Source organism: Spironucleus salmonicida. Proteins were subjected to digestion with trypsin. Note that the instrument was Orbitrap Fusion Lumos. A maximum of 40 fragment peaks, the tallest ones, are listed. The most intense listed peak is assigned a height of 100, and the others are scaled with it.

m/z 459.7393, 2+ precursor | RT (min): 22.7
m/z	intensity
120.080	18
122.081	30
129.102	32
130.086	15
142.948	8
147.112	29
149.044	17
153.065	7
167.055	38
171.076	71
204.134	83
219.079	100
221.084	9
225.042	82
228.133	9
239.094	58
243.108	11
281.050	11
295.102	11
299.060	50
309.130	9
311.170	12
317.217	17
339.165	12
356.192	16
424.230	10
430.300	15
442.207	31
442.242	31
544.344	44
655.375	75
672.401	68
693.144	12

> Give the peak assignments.
y1+ at 147.11 | y2+ at 204.13 | y3+ at 317.22 | y4+ at 430.30 | y5+ at 544.34 | y6+ at 672.40 | y1-H2O+ at 129.10 | y1-NH3+ at 130.09 | y6-NH3+ at 655.38 | a2+ at 219.08 | int NL at 228.13 | int QN at 243.11 | int QNL at 356.19

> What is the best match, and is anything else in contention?
DMQNLIGK, very strong

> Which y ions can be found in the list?
y1, y2, y3, y4, y5 and y6.

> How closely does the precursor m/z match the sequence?
Error 0.0 ppm vs. calculated m/z 459.7393.

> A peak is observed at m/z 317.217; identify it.
m/z: 317.217 | Ion: y3+ | Description: the last 3 residues (IGK), charge 1+